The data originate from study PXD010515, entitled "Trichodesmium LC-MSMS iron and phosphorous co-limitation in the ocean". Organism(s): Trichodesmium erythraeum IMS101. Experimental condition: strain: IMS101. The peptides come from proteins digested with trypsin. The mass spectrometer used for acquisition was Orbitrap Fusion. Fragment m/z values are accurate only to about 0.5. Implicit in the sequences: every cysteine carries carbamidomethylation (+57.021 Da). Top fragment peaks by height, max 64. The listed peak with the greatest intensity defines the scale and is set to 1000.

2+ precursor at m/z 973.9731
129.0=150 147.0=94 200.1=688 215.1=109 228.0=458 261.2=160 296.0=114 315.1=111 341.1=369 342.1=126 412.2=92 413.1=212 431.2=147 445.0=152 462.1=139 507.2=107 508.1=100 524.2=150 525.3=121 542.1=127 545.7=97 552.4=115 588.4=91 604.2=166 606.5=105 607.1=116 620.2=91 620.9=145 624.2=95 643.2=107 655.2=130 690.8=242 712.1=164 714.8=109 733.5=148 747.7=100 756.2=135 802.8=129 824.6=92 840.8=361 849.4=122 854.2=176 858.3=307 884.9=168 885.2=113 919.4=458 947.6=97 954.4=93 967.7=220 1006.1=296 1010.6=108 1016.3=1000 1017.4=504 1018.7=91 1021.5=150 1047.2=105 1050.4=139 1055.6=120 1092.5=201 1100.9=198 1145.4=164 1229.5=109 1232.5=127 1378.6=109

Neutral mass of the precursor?
A neutral mass of 1945.932 Da follows from (m/z − 1.00728) × 2.

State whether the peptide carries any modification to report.
Yes. Mods: oxidation on M7.

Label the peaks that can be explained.
147.0 y1 +K, 261.2 y2 +N, 604.2 y5 +TEL, 919.4 y8 +GEE, 1016.3 y9 +P, 1145.4 y10 +E, 228.0 b2 +NL, 341.1 b3 +I, 542.1 b5 +NS, 655.2 b6 +L, 129.0 y1-H2O, 524.2 b5-H2O, 200.1 a2, 1017.4 y9 13C

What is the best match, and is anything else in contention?
NLINSLM[Oxidation]EPGEETELNK [99%]